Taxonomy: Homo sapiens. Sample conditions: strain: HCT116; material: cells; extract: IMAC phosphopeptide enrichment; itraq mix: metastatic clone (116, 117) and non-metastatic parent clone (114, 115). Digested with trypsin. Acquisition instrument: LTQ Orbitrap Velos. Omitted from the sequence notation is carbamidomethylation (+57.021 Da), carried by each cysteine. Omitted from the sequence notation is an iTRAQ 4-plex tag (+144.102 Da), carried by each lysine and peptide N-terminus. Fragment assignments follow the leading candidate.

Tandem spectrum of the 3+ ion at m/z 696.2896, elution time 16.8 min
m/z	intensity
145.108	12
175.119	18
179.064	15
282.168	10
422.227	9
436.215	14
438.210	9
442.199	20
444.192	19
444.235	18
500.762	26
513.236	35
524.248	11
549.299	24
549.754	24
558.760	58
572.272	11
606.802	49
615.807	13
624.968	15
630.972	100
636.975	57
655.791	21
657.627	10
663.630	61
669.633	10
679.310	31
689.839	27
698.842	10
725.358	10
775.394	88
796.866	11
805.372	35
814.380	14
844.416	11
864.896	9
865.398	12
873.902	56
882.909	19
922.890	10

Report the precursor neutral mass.
2085.847 Da [(m/z − 1.00728) × 3].

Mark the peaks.
145.11 → tag ion
175.12 → y_1
282.17 → b_1
436.22 → y_4
442.20 → b_2
500.76 → y_9-H3PO4(2+)
513.24 → b_3
524.25 → b_8-H3PO4(2+)
549.30 → y_5
549.75 → y_9(2+)
606.80 → y_11-H3PO4(2+)
655.79 → y_11(2+)
663.63 → parent-H3PO4(3+)
679.31 → b_5-H3PO4
775.39 → y_7
844.42 → y_8-H3PO4

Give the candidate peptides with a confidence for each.
HCAPS[+79.9663]PDRS[+79.9663]PELSSSR
Confidence: confident, 99%
Also possible: none found

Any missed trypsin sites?
Count: 1. Location: after R8.

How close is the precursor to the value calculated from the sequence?
m/z calculated: 696.2893. Resulting error: +0.4 ppm.

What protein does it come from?
RNA-binding protein 15 (RBM15, Q96T37), residues 666 to 681.